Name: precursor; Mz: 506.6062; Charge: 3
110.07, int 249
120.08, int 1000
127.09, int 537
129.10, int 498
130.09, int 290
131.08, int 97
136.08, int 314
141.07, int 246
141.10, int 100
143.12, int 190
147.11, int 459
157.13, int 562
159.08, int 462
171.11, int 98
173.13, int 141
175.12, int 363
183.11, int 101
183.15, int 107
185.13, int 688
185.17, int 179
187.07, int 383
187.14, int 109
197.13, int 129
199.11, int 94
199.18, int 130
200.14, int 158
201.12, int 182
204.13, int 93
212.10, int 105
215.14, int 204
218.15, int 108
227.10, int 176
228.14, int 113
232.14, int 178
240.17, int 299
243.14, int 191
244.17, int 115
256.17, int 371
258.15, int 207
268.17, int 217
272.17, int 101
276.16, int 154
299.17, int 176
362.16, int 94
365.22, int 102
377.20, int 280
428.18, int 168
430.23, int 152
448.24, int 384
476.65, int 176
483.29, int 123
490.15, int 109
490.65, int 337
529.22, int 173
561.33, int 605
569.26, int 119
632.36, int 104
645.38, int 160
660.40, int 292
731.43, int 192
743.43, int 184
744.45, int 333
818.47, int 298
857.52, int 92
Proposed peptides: {"GELESALSAVIATEK": 0.99}
Mods: none
Formula: C65H112N16O25
Calculated monoisotopic mass: 1516.7985 Da
Intensity explained: 32%
Backbone bonds with an ion: 9 of 14
Observed mass: 1516.797 Da
Ions assigned: y_1 at 147.11 | y_2 at 276.16 | y_3 at 377.20 | y_4 at 448.24 | y_5 at 561.33 | y_6 at 660.40 | y_7 at 731.43 | y_8 at 818.47 | b_2 at 187.07 | y_1-H2O at 129.10 | y_1-NH3 at 130.09 | y_2-H2O at 258.15 | y_4-H2O at 430.23 | b_6-H2O at 569.26 | a_2 at 159.08

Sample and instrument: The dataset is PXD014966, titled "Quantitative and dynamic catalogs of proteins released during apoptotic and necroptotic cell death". Species sampled: Homo sapiens. Sample details: time: 3 h; method: label-free. Proteins were proteolysed with trypsin. Fragmentation used: HCD.